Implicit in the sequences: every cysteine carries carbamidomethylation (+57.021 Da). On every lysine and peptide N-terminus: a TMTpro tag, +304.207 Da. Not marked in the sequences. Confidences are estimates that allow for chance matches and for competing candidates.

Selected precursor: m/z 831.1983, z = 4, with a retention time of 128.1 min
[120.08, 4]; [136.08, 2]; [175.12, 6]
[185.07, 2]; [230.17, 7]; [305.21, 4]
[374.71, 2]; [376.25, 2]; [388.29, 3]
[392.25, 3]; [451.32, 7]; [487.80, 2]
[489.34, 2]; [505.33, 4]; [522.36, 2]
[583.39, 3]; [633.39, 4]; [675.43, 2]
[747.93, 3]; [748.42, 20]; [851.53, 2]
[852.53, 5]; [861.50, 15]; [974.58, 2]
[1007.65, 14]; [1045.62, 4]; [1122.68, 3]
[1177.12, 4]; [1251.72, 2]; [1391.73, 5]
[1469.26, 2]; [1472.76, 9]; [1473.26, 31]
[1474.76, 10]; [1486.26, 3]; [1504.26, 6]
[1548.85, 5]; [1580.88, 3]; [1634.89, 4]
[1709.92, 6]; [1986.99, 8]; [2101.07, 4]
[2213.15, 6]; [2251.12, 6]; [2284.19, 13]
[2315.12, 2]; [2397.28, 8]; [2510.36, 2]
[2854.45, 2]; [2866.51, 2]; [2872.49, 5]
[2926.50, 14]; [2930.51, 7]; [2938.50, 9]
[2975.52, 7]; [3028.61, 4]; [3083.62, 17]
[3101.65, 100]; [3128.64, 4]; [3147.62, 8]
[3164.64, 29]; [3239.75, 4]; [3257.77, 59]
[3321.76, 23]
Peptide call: SLQDIIAILGM[Oxidation]DELSEEDKLTVSR plus a sodium ion in place of a proton (+21.982 Da), site not determined
Match confidence: fairly high, 90%
Close rivals: n/a
Precursor neutral mass: 3320.764 Da
Fragment assignments: y(1) = 175.12; intact tag = 305.21; b(1) = 392.25; b(2) = 505.33; b(3) = 633.39; b(4) = 748.42; b(5) = 861.50; b(6) = 974.58; y(6) = 1007.65; b(7) = 1045.62; y(7) = 1122.68; y(8) = 1251.72; b(21)-NH3 2+ = 1472.76; b(21)-NH3 2+ iso1 = 1473.26; b(12)-CH4SO = 1548.85; y(11) = 1580.88; y(12) = 1709.92; y(15)-CH4SO = 1986.99; y(17)-CH4SO = 2213.15; b(18)-CH4SO = 2251.12; y(18)-CH4SO = 2284.19; b(18) = 2315.12; y(19)-CH4SO = 2397.28; y(20)-CH4SO = 2510.36; y(23) = 2930.51; precursor = 3321.76

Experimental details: Organism(s): Mus musculus. Sample conditions: material: chondrocytes; extract: total protein (unenriched); fraction: 09. Digestion: trypsin. The spectra were recorded on Orbitrap Fusion Lumos.